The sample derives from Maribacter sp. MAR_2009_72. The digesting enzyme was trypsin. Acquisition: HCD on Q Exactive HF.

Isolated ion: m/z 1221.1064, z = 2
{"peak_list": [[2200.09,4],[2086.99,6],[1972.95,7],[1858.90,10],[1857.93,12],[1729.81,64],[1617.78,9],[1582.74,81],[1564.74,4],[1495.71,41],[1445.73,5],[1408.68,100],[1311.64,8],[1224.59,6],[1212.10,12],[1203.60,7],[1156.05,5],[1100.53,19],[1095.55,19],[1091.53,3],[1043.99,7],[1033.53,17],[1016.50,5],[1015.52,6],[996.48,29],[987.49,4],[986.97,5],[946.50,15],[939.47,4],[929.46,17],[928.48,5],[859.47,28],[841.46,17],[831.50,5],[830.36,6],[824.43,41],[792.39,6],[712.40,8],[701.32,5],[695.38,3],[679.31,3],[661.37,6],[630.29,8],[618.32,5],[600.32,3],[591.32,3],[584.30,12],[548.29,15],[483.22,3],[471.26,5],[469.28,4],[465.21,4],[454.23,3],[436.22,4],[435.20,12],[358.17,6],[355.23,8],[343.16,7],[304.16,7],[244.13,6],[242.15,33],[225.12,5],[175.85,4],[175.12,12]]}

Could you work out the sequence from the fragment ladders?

Taking the precursor at m/z 1221.1064 with its charge of 2+, we get a neutral mass of 2440.198 Da.

Reading from the C-terminal end, the y series starts at water plus a proton (19.018):
y1 175.12: +156.10 = R
y2 304.16: +129.04 = E
y3 435.20: +131.04 = M
y4 548.29: +113.09 = L/I
y5 661.37: +113.08 = L/I
y6 824.43: +163.06 = Y
y7 939.47: +115.04 = D
y8 996.48: +57.01 = G
y9 1095.55: +99.07 = V
y10 1224.59: +129.04 = E
y11 1311.64: +87.05 = S
y12 1408.68: +97.04 = P
y13 1495.71: +87.03 = S
y14 1582.74: +87.03 = S
y15 1729.81: +147.07 = F
y17 1972.95: +243.14 = a gap (could be D + K, or R + S, in either order)
y18 2086.99: +114.04 = N
Delta mass, final y ion to intact peptide (MH+): 354.22 = residues not identified by this step

Reading from the N-terminal end, the b series starts at a proton (1.007):
b2 242.15: +241.14 = a gap (could be L/I + Q, in either order)
b3 355.23: +113.08 = L/I
b4 469.28: +114.05 = N
b5 584.30: +115.02 = D
b6 712.40: +128.10 = K
b7 859.47: +147.07 = F
b8 946.50: +87.03 = S
b9 1033.53: +87.03 = S
b ion 1445.73: +412.20 = residues not identified by this step
b ion 1617.78: +172.05 = a gap (could be D + G, in either order)

Partial sequence: (241.14 Da)LNDKFSSPSEVGDYLLMER. Mass does not tell L from I, so L stands for either.

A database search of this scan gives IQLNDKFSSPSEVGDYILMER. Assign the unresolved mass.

Gap 241.14 -> IQ (241.143)
Total: 2440.194 Da calculated, 2440.198 Da from the precursor.

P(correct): 0.99
Peaks accounted for: y1 at 175.12, b2-NH3 at 225.12, b2 at 242.15, internal DK at 244.13, y2 at 304.16, internal LND at 343.16, b3 at 355.23, internal NDK at 358.17, y3 at 435.20, b4 at 469.28, y4 at 548.29, b5 at 584.30, y5 at 661.37, b6-NH3 at 695.38, b6 at 712.40, y6 at 824.43, b7-H2O at 841.46, b7 at 859.47, b8-H2O at 928.48, y16^2 at 929.46, y7 at 939.47, b8 at 946.50, y17^2 at 986.97, y8 at 996.48, b9-H2O at 1015.52, b9-NH3 at 1016.50, b9 at 1033.53, y18^2 at 1043.99, y19-H2O^2 at 1091.53, y9 at 1095.55, y19^2 at 1100.53, y20-NH3^2 at 1156.05, prec-H2O^2 at 1212.10, y10 at 1224.59, y11 at 1311.64, y12 at 1408.68, b13 at 1445.73, y13 at 1495.71, y14-H2O at 1564.74, y14 at 1582.74, b15 at 1617.78, y15 at 1729.81, y16 at 1857.93, y17 at 1972.95, y18 at 2086.99